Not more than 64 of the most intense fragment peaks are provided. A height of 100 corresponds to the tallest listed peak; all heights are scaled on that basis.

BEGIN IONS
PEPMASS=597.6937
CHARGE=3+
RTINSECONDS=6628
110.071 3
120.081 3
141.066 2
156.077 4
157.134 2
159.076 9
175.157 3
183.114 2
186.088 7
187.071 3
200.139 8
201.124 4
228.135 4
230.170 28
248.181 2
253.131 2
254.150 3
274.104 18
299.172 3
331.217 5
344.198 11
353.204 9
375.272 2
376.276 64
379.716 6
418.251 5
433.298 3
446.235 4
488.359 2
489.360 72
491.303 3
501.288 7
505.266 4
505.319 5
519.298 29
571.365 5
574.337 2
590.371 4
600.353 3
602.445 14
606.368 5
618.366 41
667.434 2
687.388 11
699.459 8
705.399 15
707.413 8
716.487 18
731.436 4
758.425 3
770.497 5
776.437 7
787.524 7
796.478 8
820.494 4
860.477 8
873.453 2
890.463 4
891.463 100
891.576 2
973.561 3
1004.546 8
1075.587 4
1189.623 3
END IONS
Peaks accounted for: y1 (376.276), y2 (489.360), y3 (602.445), y4 (716.487), y5 (787.524), b1 (331.217), b2 (418.251), b3 (519.298), b4 (618.366), b5 (705.399), b6 (776.437), b7 (891.463), b8 (1004.546), b9 (1075.587), b10 (1189.623), y4-NH3 (699.459), y5-NH3 (770.497), b3-H2O (501.288), b4-H2O (600.353), b5-H2O (687.388), b6-H2O (758.425), b7-H2O (873.453), a3 (491.303), a4 (590.371), internal SA-H2O (141.066), internal SA (159.076), internal TV-H2O (183.114), internal AN (186.088), internal AD (187.071), internal NL-CO (200.139), internal TV (201.124), internal NL (228.135), internal SAD (274.104), internal LAN (299.172), tag ion (230.170)
Likeliest peptide: [+229.1629]-TSTVSADLANLLK[+229.1629], almost certain, 99%
Mods: a TMT 6/10/11-plex tag on the N-terminus and a TMT 6/10/11-plex tag on K13
Monoisotopic mass: 1790.0555 Da
Share of listed intensity explained: 81%
Bond coverage: 12 of 12
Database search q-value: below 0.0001
From protein: Calcineurin-binding protein cabin-1 (CABIN1, Q9Y6J0)
Location: 998-1010
Organism: Homo sapiens
Observed mass: 1790.059 Da

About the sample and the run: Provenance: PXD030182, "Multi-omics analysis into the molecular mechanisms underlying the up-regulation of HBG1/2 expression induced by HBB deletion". Sample: Homo sapiens. The sample: strain: HUDEP2; material: cells; mixed conditions: wild type and HBB knockout. Digested with trypsin. The fragmentation method was HCD, and the measurements were made on LTQ Orbitrap.